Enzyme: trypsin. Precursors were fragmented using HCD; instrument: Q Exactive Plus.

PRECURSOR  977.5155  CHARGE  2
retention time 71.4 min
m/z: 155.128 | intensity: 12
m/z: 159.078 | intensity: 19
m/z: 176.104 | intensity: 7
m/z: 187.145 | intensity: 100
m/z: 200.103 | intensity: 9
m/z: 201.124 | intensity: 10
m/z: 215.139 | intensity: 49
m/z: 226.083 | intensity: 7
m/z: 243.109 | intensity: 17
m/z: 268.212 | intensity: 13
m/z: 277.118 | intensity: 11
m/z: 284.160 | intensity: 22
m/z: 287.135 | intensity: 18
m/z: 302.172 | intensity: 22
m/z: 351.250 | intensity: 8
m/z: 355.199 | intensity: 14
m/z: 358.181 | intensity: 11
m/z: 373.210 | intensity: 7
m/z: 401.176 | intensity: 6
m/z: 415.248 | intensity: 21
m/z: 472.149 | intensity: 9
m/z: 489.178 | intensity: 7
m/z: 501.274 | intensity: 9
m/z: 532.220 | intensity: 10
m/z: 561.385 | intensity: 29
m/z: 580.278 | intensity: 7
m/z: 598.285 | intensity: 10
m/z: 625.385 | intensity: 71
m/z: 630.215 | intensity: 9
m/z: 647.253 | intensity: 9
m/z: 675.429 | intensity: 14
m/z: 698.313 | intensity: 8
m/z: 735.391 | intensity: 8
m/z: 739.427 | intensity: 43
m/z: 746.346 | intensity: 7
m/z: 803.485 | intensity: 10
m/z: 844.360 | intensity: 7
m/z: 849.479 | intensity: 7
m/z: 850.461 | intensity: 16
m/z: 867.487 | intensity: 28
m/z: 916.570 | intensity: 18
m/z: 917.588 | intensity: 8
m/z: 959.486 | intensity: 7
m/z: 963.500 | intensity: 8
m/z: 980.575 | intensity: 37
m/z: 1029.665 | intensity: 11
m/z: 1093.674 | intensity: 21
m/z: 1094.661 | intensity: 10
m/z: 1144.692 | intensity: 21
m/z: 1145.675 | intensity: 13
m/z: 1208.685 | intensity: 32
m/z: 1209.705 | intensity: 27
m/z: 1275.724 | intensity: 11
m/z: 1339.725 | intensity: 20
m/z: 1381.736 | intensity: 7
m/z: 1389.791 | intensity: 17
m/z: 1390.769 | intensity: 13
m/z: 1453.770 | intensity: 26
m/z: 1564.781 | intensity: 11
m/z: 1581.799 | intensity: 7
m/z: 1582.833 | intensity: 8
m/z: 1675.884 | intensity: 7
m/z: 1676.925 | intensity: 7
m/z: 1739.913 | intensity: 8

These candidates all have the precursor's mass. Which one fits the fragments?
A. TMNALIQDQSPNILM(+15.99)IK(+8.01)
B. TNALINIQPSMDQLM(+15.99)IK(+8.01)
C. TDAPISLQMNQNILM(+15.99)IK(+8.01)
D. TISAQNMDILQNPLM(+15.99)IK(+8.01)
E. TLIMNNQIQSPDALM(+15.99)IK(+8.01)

D, which is TISAQNMDILQNPLM(+15.99)IK(+8.01). The matched b and y ions number 3 for A, 4 for B, 3 for C, 16 for D and 6 for E.

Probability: 99%
Fragment ions:
155.128  y1
268.212  y2
415.248  y3
625.385  y5
739.427  y6
867.487  y7
980.575  y8
1208.685  y10
1339.725  y11
1453.770  y12
1739.913  y15
215.139  b2
302.172  b3
373.210  b4
501.274  b5
746.346  b7
351.250  y3-CH4SO
561.385  y5-CH4SO
675.429  y6-CH4SO
803.485  y7-CH4SO
850.461  y7-NH3
916.570  y8-CH4SO
1029.665  y9-CH4SO
1144.692  y10-CH4SO
1275.724  y11-CH4SO
284.160  b3-H2O
355.199  b4-H2O
598.285  b6-NH3
844.360  b8-NH3
187.145  a2
159.078  internal-SA
200.103  internal-AQ
201.124  internal-IS
243.109  internal-QN
287.135  internal-SAQ
358.181  internal-PLM(+15.99)
401.176  internal-SAQN
489.178  internal-QNMD